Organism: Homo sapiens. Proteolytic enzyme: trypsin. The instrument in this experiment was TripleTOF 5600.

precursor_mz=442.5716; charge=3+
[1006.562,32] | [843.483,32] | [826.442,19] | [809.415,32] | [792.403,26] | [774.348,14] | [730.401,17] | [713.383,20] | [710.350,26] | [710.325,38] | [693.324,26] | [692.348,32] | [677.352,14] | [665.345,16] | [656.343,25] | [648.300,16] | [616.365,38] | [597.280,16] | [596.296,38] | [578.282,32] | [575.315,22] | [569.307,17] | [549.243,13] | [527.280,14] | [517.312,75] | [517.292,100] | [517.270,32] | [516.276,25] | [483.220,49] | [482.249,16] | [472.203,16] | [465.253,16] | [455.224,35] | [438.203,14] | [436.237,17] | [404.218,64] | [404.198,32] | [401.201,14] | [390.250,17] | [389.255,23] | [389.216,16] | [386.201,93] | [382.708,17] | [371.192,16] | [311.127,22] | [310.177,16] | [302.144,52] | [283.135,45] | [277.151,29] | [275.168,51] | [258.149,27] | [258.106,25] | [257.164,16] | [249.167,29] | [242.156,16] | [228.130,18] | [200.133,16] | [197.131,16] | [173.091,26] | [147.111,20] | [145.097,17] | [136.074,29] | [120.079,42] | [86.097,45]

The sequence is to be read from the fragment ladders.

Precursor (3+) at m/z 442.5716: neutral mass 1324.693 Da.

y series from the C-terminal end, starting value H2O + H+ (19.018):
y1 147.111: +128.093 = K
y2 275.168: +128.057 = Q
y3 404.218: +129.050 = E
y4 517.292: +113.074 = L/I
y5 616.365: +99.073 = V
y6 730.401: +114.036 = N
y7 843.483: +113.082 = L/I
y8 1006.562: +163.079 = Y
Beyond the last y ion, up to the whole peptide (MH+): 319.14 = an open gap

The b series is read from the N-terminus and starts from a proton (1.007):
b2 173.091: +172.084 = a gap (could be A + T, in either order)
b4 483.220: +310.129 = a gap (could be F + Y, in either order)
b5 596.296: +113.076 = L/I
b6 710.350: +114.054 = N
b7 809.415: +99.065 = V

b 173.091 plus y 1006.562 differs from the neutral mass plus two protons by 147.05 = F

These steps get as far as {172.084}FYLNVLEQK, leaving the gaps open. Read L as L or I.

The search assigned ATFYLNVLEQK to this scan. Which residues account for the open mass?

AT weighs 172.085, for the gap of 172.084.
Calculated mass 1324.703 Da; observed 1324.693 Da.

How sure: 99%
Annotated peaks: 147.111 = y(1), 275.168 = y(2), 404.218 = y(3), 517.292 = y(4), 616.365 = y(5), 730.401 = y(6), 843.483 = y(7), 1006.562 = y(8), 173.091 = b(2), 483.220 = b(4), 596.296 = b(5), 710.350 = b(6), 809.415 = b(7), 258.149 = y(2)-17, 386.201 = y(3)-18, 713.383 = y(6)-17, 302.144 = b(3)-18, 578.282 = b(5)-18, 692.348 = b(6)-18, 693.324 = b(6)-17, 792.403 = b(7)-17, 145.097 = a(2), 455.224 = a(4), 258.106 = EQ internal, 277.151 = YL internal, 371.192 = LEQ internal, 86.097 = immonium L/I, 120.079 = immonium F, 136.074 = immonium Y